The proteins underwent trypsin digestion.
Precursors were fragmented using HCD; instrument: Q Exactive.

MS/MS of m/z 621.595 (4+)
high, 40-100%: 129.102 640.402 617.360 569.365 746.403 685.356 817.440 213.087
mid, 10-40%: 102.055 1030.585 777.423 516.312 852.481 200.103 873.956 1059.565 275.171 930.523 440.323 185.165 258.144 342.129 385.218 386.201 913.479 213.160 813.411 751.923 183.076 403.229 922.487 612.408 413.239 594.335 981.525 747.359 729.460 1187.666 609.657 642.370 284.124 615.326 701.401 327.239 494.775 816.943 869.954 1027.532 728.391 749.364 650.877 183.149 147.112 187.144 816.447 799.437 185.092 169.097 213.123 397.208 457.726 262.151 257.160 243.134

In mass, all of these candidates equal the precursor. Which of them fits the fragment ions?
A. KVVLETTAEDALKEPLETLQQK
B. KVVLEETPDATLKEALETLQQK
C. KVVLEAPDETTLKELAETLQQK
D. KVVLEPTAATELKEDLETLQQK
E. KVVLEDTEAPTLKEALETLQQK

Option C, KVVLEAPDETTLKELAETLQQK. b and y ion matches: 9 for A, 16 for B, 25 for C, 9 for D and 16 for E.

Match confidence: high
Fragment matches: Imm-E 102.055, y1-H2O 129.102, y1 147.112, AP internal 169.097, PD-CO internal 185.092, VL-CO internal 185.165, PD internal 213.087, VL internal 213.160, LE internal 243.134, y2-H2O 257.160, y2-NH3 258.144, y2 275.171, APD internal 284.124, b3 327.239, PDE internal 342.129, y3-H2O 385.218, y3-NH3 386.201, y3 403.229, VLEA internal 413.239, b4 440.323, y4 516.312, b5 569.365, y10^2 594.335, a6 612.408, y16^3 615.326, y5 617.360, b6 640.402, y11^2 650.877, y12^2 701.401, y6-H2O 728.391, y6 746.403, y13^2 751.923, b14^2 777.423, y7-H2O 799.437, y14^2 816.447, y14^2 13C 816.943, y7 817.440, b8 852.481, y15^2 873.956, y16-H2O^2 913.479, y16^2 922.487, y8 930.523, b9 981.525, y9 1059.565, y10 1187.666